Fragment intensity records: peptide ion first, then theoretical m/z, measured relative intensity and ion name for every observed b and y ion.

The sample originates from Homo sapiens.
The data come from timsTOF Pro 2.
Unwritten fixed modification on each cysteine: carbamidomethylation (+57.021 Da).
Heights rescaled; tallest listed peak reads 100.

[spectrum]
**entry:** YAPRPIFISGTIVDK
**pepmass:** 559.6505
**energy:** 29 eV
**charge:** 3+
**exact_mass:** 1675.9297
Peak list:
845.467  51 b7
757.440  5 y14(2+)
721.922  43 y13(2+)
719.393  56 y7
698.398  14 b6
632.361  100 y6
575.340  72 y5

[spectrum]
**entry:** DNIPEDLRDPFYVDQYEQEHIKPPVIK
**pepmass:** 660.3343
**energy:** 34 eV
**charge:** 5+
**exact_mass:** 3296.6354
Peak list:
1574.749  33 b13
1480.816  38 y12
1475.680  37 b12
1312.617  32 b11
1068.496  20 b9
1060.651  29 y9
993.520  52 y16(2+)
953.469  21 b8
931.609  24 y8
911.989  53 y15(2+)
862.454  28 y14(2+)
804.941  56 y13(2+)
794.550  18 y7
740.912  36 y12(2+)
738.344  37 b12(2+)
681.466  51 y6
659.380  53 y11(2+)
594.859  50 y10(2+)
583.278  33 b10(2+)
553.371  100 y5
343.161  45 b3
230.077  64 b2

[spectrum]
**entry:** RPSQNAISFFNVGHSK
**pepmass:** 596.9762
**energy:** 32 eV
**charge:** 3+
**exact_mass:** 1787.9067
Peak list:
1148.585  21 b10
1135.589  44 y10
1022.505  87 y9
1001.516  32 b9
935.473  43 y8
854.448  31 b8
788.405  100 y7
767.416  44 b7
654.332  92 b6
641.337  46 y6
583.295  93 b5
527.294  29 y5
469.252  37 b4
468.240  80 y8(2+)
428.225  15 y4
427.728  47 b8(2+)
371.204  50 y3
341.193  89 b3
327.670  48 b6(2+)
235.130  18 b4(2+)
234.145  35 y2

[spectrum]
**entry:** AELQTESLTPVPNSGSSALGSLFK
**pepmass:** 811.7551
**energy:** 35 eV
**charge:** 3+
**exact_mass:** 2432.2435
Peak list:
1264.653  82 y13
1169.605  100 b11
973.484  52 b9
966.525  31 y10
872.436  49 b8
822.472  37 y8
759.352  74 b7
672.320  62 b6
664.403  75 y6
632.830  85 y13(2+)
543.277  45 b5
527.282  62 y11(2+)

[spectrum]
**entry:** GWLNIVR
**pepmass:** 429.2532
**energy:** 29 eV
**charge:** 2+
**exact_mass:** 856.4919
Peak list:
614.398  100 y5
584.319  13 b5
501.314  24 y4
387.271  18 y3
244.108  18 b2

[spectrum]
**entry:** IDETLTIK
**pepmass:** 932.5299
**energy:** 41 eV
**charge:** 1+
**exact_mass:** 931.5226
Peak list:
786.424  55 b7
704.419  47 y6
673.340  87 b6
575.376  100 y5
572.293  73 b5
459.209  46 b4
361.245  69 y3
358.161  73 b3
229.118  56 b2

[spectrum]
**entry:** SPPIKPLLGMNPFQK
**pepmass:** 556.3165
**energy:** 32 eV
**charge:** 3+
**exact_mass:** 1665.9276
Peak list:
1148.650  15 b11
1144.618  50 y10
1047.566  23 y9
934.482  39 y8
846.545  68 b8
821.397  67 y7
741.929  100 y13(2+)
633.336  70 y5
519.293  65 y4
367.234  81 b7(2+)
282.145  87 b3
262.166  20 b5(2+)

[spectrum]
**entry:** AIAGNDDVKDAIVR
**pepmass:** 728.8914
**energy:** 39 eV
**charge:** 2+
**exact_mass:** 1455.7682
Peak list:
1272.654  14 y12
1201.617  49 y11
1144.596  35 y10
1070.511  19 b11
1030.553  32 y9
915.526  64 y8
800.499  27 y7
701.430  36 y6
657.284  21 b7
573.336  100 y5
542.257  39 b6
458.309  51 y4
387.271  53 y3